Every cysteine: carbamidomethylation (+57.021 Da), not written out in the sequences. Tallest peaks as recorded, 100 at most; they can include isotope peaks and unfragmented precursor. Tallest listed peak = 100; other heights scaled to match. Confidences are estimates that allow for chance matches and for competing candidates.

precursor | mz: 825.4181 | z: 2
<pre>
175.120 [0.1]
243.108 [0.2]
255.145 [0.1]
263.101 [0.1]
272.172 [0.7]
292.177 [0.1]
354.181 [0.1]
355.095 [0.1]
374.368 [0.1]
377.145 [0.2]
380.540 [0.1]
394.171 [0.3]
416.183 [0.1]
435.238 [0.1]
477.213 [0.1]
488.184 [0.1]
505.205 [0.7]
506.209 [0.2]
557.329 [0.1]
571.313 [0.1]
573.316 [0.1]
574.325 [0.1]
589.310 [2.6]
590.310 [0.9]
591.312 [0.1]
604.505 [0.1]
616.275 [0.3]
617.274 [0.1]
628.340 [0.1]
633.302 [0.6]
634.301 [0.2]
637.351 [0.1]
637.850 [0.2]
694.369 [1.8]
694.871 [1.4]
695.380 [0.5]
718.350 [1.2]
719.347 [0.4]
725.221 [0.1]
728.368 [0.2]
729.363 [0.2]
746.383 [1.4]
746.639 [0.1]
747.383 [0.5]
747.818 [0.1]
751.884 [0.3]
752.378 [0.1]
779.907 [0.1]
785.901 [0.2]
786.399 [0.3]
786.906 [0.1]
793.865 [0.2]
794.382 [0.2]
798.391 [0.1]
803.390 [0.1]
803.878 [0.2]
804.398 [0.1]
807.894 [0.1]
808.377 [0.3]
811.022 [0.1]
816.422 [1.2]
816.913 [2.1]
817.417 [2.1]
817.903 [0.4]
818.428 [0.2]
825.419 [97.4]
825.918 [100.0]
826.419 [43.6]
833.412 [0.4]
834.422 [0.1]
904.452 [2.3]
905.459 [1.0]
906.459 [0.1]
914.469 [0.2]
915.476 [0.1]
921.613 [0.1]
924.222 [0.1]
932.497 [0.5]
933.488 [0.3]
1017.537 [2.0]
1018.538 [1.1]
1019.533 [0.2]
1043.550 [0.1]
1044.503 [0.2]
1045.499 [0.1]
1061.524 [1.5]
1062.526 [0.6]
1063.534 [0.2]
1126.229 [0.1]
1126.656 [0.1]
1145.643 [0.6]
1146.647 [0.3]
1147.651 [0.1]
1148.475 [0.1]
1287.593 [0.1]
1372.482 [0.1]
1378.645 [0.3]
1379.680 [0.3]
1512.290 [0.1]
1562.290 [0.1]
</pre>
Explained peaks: 825.918 (parent 2+ iso1) | 825.419 (parent 2+) | 826.419 (parent 2+ iso2) | 589.310 (y5) | 904.452 (y8) | 816.913 (parent-NH3 2+) | 817.417 (parent-NH3 2+ iso1) | 1017.537 (y9) | 694.369 (y12 2+) | 1061.524 (b9) | 694.871 (y12 2+ iso1) | 746.383 (b6) | 718.350 (y6) | 816.422 (parent-H2O 2+) | 1018.538 (y9 iso1) | 905.459 (y8 iso1) | 590.310 (y5 iso1) | 272.172 (y2) | 505.205 (b4) | 1145.643 (y10) | 1062.526 (b9 iso1) | 633.302 (b5) | 932.497 (b8) | 747.383 (b6 iso1) | 719.347 (y6 iso1) | 833.412 (b7) | 1378.645 (b12) | 1146.647 (y10 iso1) | 616.275 (b5-NH3) | 751.884 (y13 2+) | 728.368 (b6-H2O) | 914.469 (b8-H2O) | 1044.503 (b9-NH3) | 377.145 (b3) | 1063.534 (b9 iso2) | 634.301 (b5 iso1) | 243.108 (internal NQ) | 506.209 (b4 iso1) | 1019.533 (y9 iso2) | 573.316 (y10 2+) | 834.422 (b7 iso1) | 906.459 (y8 iso2) | 488.184 (b4-NH3) | 628.340 (y11-H2O 2+) | 915.476 (b8-H2O iso1) | 1147.651 (y10 iso2) | 435.238 (y3) | 637.351 (y11 2+) | 752.378 (y13 2+ iso1) | 263.101 (b2) | 591.312 (y5 iso2) | 617.274 (b5-NH3 iso1) | 477.213 (a4) | 255.145 (y2-NH3) | 1045.499 (b9-NH3 iso1) | 175.120 (y1)
Leading candidate: FDNQKLSVEPGYPR
Reliability: 0.99
Competing matches: none
Modifications: none
Error: +0.4 ppm
Explained intensity: 98%
Precursor neutral mass: 1648.822 Da
Order not fixed by the main ion series: P10-G11

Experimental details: Conditions of this sample: run type: standard. How were the ions fragmented? By HCD. Origin: chemical peptide synthesis.